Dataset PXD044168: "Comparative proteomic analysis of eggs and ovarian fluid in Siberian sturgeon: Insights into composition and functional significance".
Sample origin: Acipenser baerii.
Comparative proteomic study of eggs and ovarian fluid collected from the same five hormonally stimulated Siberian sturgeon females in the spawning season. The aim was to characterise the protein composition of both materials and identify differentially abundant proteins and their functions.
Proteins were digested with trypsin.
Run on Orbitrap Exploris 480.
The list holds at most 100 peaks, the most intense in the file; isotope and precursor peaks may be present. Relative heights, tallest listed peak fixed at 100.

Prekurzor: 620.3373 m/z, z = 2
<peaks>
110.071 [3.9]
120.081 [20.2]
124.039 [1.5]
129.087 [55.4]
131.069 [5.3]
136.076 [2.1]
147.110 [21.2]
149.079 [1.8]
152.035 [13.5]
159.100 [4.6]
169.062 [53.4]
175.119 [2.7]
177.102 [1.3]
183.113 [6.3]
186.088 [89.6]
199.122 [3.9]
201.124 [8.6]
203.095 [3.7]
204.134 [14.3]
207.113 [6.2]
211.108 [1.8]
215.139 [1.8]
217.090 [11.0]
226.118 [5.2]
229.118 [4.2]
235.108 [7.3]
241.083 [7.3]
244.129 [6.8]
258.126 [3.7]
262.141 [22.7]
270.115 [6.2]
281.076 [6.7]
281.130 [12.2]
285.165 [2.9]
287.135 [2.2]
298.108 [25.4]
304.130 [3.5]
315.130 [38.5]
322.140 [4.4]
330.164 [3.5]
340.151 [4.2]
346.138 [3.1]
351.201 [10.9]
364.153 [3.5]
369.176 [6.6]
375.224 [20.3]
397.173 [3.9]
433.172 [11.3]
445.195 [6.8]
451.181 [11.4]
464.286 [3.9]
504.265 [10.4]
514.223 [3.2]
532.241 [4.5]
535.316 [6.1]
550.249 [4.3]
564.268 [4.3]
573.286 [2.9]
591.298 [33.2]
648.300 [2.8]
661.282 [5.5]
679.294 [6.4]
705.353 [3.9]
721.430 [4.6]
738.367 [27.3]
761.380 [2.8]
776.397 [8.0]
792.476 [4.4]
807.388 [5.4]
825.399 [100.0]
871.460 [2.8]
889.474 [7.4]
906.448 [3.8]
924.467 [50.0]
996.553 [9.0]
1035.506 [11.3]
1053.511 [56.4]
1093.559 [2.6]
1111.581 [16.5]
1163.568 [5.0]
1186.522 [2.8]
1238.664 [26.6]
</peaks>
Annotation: y1 = 147.110, F immonium = 120.081, y11 = 1111.581, y2 = 204.134, y3 = 351.201, y10 = 996.553, b8 = 776.397, b9 = 889.474, b2 = 244.129, y5 = 535.316, b2-H2O = 226.118, y7 = 721.430, y8 = 792.476, b7 = 705.353, y4 = 464.286, b9-H2O = 871.460, b11 = 1093.559
Ranked matches:
#1 KN[+0.9840]GFASVALFGK (good)
Chemical formula: C58H90N14O16; Calculated mass: 1238.6659 Da; Mass error: -4.7 ppm; Bond coverage: 9 of 11; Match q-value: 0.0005; Neutral mass: 1238.660 Da; Stretches of unproven order: G3-F4, S6-V7